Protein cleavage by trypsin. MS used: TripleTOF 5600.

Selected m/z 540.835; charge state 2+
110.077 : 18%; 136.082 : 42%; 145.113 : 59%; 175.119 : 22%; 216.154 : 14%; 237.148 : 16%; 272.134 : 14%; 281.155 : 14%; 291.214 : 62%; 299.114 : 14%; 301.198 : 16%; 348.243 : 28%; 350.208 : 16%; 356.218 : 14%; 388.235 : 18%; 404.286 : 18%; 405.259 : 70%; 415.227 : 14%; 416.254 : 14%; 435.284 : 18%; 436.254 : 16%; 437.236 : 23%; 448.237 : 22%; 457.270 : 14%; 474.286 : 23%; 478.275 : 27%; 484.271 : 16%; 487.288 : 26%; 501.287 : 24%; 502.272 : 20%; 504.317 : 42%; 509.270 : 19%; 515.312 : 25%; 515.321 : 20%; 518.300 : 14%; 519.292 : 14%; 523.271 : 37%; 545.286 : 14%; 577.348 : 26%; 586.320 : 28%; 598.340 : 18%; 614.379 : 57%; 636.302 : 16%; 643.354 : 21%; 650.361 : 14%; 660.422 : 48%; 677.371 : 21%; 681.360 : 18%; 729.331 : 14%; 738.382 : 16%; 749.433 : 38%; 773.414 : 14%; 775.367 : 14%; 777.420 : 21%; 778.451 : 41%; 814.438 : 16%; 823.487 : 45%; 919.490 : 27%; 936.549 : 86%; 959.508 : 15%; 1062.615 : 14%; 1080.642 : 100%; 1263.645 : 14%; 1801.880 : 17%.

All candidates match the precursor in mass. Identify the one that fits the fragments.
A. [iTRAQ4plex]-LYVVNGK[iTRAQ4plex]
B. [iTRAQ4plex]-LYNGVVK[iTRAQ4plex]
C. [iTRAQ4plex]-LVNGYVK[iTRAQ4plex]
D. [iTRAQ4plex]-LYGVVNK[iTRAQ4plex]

D, namely [iTRAQ4plex]-LYGVVNK[iTRAQ4plex]. Matched b and y ions by option: 4 for A, 3 for B, 2 for C and 7 for D.

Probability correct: 99%
Peak annotations: y1 = 291.214 | y2 = 405.259 | y3 = 504.317 | y5 = 660.422 | y6 = 823.487 | b3 = 478.275 | b4 = 577.348 | y2-NH3 = 388.235